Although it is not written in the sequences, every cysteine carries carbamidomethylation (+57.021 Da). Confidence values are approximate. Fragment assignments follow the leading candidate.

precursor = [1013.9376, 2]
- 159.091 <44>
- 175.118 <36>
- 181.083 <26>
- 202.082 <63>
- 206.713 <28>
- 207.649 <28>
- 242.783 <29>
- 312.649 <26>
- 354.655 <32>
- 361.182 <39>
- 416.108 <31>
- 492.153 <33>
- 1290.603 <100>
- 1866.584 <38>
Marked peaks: 175.118 = y1, 361.182 = y3, 1290.603 = y14, 202.082 = b2, 159.091 = imm W
Candidate peptides:
#1 SNFDSWPSGSATTAGAEEGR - 0.60
Neutral mass: 2025.861 Da

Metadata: Protease: trypsin. Precursor fragmentation: HCD.